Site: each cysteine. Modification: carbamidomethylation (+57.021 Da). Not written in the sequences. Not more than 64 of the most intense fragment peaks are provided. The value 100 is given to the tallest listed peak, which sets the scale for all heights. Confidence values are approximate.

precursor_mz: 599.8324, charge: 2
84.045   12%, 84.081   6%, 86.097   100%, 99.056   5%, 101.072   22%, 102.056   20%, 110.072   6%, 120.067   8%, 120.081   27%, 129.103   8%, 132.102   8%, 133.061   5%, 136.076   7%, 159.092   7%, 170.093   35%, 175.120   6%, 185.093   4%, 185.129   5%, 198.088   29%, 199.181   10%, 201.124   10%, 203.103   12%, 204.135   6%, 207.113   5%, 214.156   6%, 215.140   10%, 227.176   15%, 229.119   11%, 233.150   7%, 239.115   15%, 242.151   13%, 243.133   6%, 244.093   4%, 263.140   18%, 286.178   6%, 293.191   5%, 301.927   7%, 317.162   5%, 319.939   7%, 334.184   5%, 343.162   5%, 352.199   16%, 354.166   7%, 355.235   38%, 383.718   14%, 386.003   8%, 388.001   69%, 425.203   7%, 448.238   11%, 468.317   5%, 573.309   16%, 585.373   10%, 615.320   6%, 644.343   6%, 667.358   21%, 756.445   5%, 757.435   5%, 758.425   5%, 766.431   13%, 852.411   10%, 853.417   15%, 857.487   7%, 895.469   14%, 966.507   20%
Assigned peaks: y1 120.067; y2 233.150; b2 239.115; b3 352.199; b6 667.358; b6++ 334.184; b7 766.431; b7++ 383.718; b8 895.469; b8++ 448.238; b9 966.507; y1-H2O 102.056; y2-H2O 215.140; y3-H2O 286.178; int PAFVEA 615.320; E-H2O immonium 84.045; L/I immonium 86.097; H immonium 110.072; F immonium 120.081
Best hit: THLPAFVEALT
ID confidence: confident, 99%
Mods: none; Chemical formula: C56H87N13O16; Precursor mass error: +9.1 ppm; Share of listed intensity explained: 40%; Backbone bonds with an ion: 7 of 10; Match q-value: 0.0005; Taxon: Nematostella vectensis; Precursor neutral mass: 1197.650 Da; Peptide ends: one end was not made by the enzyme; Stretches of unproven order: T1-H2, P4-F6

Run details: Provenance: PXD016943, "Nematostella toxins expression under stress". The sample originates from Nematostella vectensis. Recorded for this sample: material: whole polyps (3 females pooled); strain: North Carolina population; treatment: control (20 °C, normal conditions). Cleaved with trypsin. Fragmentation: HCD; instrument: Q Exactive.